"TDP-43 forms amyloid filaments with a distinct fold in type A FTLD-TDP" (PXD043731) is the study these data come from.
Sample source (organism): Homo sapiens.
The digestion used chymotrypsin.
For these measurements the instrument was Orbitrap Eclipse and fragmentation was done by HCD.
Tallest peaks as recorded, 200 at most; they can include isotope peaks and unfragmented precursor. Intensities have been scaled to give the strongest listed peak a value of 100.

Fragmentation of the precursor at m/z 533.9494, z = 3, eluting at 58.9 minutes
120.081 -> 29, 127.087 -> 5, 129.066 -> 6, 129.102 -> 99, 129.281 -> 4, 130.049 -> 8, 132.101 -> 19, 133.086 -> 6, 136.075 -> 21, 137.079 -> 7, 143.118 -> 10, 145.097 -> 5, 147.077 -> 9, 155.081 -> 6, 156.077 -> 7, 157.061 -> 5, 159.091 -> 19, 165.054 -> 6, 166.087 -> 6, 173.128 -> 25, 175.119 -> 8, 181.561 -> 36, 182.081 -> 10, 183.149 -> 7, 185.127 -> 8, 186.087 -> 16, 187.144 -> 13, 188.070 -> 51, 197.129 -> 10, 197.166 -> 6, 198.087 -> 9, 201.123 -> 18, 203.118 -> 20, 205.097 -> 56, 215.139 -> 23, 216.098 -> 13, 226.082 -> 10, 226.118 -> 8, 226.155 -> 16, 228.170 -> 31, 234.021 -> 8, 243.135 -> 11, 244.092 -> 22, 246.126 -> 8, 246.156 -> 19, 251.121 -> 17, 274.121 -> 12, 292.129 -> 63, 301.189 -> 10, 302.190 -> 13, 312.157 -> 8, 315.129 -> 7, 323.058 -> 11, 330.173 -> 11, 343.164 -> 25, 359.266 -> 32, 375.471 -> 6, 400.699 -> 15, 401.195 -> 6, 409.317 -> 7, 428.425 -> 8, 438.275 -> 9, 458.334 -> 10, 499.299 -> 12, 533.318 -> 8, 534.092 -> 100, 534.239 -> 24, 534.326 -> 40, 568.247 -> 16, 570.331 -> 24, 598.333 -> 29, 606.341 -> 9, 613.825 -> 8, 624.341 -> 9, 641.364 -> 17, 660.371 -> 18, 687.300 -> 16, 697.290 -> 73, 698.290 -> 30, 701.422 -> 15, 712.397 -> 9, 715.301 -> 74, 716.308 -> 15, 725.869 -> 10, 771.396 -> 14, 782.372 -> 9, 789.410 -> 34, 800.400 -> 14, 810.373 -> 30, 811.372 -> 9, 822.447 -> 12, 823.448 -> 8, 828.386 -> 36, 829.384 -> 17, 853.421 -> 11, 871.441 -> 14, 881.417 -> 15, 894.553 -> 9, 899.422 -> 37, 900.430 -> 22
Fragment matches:
ion	m/z
y1	132.10
a2	216.10
b2-H2O	226.08
b2	244.09
internal ANE	315.13
internal NEV	343.16
y3	359.27
y4	458.33
b5-H2O	568.25
b6-H2O	697.29
b6-H2O isotope	698.29
y6	701.42
b6	715.30
b6 isotope	716.31
b13-H2O²⁺	725.87
b7-H2O	810.37
b7-H2O isotope	811.37
b7	828.39
b7 isotope	829.38
b8-H2O	881.42
b8	899.42
b8 isotope	900.43
Sequence: ENERGELANEVKVL
Confidence: 99%
PTMs: none
Calculated monoisotopic mass: 1598.8264 Da
Share of listed intensity explained: 29%
Backbone bonds with an ion: 7 of 13
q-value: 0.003
Species: Homo sapiens